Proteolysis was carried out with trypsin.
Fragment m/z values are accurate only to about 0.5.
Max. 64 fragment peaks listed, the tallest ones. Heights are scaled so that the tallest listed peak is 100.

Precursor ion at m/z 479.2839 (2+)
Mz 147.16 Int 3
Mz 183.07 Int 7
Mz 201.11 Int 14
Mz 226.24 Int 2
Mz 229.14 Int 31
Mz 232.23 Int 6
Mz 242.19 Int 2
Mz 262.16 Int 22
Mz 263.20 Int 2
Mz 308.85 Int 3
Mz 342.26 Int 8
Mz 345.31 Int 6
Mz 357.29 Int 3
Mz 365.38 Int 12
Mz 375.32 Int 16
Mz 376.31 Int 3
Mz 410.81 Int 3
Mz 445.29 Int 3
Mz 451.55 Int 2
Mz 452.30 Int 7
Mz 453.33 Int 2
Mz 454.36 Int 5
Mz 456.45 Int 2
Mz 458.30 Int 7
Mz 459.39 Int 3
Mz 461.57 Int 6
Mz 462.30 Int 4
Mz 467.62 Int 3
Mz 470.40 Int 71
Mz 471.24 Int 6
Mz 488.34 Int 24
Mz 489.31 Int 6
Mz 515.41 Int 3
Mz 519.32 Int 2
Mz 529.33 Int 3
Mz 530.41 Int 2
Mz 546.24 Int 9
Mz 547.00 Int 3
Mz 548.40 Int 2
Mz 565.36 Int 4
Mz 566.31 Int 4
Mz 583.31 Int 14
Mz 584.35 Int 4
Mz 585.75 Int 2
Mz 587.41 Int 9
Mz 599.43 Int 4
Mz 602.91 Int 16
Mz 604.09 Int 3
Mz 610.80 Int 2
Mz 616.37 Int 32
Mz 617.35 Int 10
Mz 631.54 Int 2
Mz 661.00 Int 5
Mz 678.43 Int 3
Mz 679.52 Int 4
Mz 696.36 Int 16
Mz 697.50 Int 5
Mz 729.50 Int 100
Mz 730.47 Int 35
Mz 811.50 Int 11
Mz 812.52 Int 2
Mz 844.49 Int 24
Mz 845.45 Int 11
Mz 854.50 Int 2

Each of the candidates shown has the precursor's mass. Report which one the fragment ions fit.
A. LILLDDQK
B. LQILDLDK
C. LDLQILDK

The peptide is LDLQILDK (C).

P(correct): 99%
Fragment matches: y1 147.16 | y2 262.16 | y3 375.32 | y4 488.34 | y5 616.37 | y6 729.50 | y6++ 365.38 | y7 844.49 | b2 229.14 | b3 342.26 | b5 583.31 | b6 696.36 | b7 811.50 | y3-H2O 357.29 | y5-NH3 599.43 | b4-H2O 452.30 | b5-H2O 565.36 | b5-NH3 566.31 | b6-H2O 678.43 | b6-NH3 679.52 | a2 201.11 | precursor-H2O++ 470.40 | y3 M+1 376.31 | y4 M+1 489.31 | b5 M+1 584.35 | y5 M+1 617.35 | b6 M+1 697.50 | y6 M+1 730.47 | b7 M+1 812.52 | y7 M+1 845.45